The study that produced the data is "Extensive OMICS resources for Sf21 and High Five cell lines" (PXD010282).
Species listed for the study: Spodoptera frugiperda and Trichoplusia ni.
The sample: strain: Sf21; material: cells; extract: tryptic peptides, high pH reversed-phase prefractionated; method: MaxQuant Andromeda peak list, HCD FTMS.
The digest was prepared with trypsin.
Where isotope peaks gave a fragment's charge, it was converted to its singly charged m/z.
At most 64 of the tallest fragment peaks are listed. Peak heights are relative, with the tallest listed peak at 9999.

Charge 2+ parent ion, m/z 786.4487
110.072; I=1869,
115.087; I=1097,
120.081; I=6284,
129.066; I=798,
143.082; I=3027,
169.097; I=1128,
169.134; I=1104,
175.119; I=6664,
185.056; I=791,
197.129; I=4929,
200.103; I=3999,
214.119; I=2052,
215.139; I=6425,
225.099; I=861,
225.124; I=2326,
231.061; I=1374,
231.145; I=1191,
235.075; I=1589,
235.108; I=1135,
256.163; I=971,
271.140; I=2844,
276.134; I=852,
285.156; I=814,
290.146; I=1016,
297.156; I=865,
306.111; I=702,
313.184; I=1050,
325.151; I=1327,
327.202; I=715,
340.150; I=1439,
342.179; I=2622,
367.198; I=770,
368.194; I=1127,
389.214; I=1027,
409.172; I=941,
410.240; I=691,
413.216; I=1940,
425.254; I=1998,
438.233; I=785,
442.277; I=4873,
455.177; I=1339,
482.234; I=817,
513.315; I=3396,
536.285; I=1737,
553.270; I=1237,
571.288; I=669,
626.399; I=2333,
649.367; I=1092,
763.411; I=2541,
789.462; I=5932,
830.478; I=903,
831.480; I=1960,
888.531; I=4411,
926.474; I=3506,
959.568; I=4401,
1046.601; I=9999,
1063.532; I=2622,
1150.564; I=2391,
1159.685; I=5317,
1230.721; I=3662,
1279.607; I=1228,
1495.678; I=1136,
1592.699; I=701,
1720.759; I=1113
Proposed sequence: AAAQALSAVYLAPVAR - 99%
Mods: none; Elemental formula: C71H118N20O20; Calculated mass: 1570.8831 Da; Precursor error: -0.2 ppm; Cleavages seen: 12 of 15; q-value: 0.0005; Neutral mass: 1570.883 Da; Stretches of unproven order: P13-A15
Fragment annotation:
* 175.119 = y1
* 442.277 = y4
* 513.315 = y5
* 626.399 = y6
* 789.462 = y7
* 888.531 = y8
* 959.568 = y9
* 1046.601 = y10
* 1159.685 = y11
* 1230.721 = y12
* 143.082 = b2
* 214.119 = b3
* 342.179 = b4
* 413.216 = b5
* 425.254 = y4-NH3
* 325.151 = b4-NH3
* 115.087 = a2
* 169.097 = int(AP)
* 169.134 = int(PV-CO)
* 197.129 = int(PV)
* 200.103 = int(AQ)
* 271.140 = int(AAQ)